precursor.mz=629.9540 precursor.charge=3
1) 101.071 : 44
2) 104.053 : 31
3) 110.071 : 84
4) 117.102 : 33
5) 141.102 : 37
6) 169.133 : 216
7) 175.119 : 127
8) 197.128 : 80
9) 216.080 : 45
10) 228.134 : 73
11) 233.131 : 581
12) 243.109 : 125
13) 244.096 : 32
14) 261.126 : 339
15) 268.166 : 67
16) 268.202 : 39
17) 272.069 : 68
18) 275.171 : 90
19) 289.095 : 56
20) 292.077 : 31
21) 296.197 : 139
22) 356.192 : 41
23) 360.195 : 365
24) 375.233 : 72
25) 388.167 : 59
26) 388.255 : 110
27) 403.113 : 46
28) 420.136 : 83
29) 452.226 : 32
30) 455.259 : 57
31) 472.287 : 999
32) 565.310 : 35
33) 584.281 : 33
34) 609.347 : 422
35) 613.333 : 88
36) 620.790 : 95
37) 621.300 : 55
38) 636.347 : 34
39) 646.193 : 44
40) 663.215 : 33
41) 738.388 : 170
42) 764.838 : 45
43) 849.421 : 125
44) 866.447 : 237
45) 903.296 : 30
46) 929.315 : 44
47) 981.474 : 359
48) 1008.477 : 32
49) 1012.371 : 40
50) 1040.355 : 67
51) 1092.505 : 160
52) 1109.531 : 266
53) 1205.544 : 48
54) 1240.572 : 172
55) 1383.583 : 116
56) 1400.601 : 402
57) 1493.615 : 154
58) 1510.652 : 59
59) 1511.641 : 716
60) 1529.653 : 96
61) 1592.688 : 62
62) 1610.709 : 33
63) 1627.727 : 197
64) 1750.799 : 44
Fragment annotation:
y1 +R: 175.119
y3 +SI: 375.233
y4 +P: 472.287
y5 +H: 609.347
y6 +E: 738.388
y7 +Q: 866.447
y8 +D: 981.474
y9 +Q: 1109.531
y10 +M: 1240.572
y10^2: 620.790
y11 +C(+57.02): 1400.601
y12^2 +Q: 764.838
y13 +V: 1627.727
b2 +M(+15.99)L: 261.126
b3 +V: 360.195
y4-NH3: 455.259
y4-NH3^2: 228.134
y7-NH3: 849.421
y9-NH3: 1092.505
y11-NH3: 1383.583
y12-H2O: 1510.652
y12-NH3: 1511.641
y13-NH3: 1610.709
b2-CH4SO: 197.128
b3-CH4SO: 296.197
a2: 233.131
int(QC(+57.02)): 289.095
int(C(+57.02)M): 292.077
int(VQC(+57.02)): 388.167
int(QC(+57.02)M): 420.136
Imm-Q: 101.071
Imm-M: 104.053
Imm-H: 110.071
Top candidate: M(+15.99)LVQC(+57.02)MQDQEHPSIR
Match probability: 0.99
Other possibilities: n/a
Modified residues: oxidation on M1 and carbamidomethylation on C5
Chemical formula: C76H126N24O26S3
Calculated mass: 1886.8437 Da
Bond coverage: 12 of 14
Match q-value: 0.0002
Neutral mass: 1886.840 Da

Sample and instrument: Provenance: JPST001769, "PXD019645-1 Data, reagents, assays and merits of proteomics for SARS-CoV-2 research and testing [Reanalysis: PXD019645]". Peptides were produced with trypsin as the protease. Source instrument: Orbitrap Fusion Lumos.